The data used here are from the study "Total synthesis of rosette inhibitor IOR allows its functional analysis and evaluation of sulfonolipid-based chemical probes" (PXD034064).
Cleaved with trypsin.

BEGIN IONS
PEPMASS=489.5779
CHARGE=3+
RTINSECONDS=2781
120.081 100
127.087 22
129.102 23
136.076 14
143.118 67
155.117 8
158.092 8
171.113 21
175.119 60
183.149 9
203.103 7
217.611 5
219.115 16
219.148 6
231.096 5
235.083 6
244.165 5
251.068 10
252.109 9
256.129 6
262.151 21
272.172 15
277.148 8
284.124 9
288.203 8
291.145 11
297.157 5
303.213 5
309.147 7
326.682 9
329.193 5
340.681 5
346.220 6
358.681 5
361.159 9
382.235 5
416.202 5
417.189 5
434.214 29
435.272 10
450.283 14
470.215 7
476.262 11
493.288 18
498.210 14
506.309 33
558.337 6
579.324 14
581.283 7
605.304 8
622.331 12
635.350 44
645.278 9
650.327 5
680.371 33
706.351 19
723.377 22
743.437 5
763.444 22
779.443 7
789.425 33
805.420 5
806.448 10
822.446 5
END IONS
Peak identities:
175.119: y(1) +R
346.220: y(2) +K[Carbamyl]
493.288: y(3) +F
622.331: y(4) +E
723.377: y(5) +T
822.446: y(6) +V
498.210: b(4)
645.278: b(5) +F
158.092: y(1)-NH3
329.193: y(2)-NH3
476.262: y(3)-NH3
605.304: y(4)-NH3
706.351: y(5)-NH3
805.420: y(6)-NH3
297.157: b(3)-CH4SO
434.214: b(4)-CH4SO
581.283: b(5)-CH4SO
219.115: a(2)
470.215: a(4)
120.081: F immonium
Matches: {"M[Oxidation]VNHFVTEFK[Carbamyl]R": "85%"}
PTMs: oxidation on M1 and carbamylation on K10 | Mass error: -1.2 ppm | Explained intensity: 38% | Bond coverage: 7 of 10 | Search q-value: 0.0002 | Precursor neutral mass: 1465.712 Da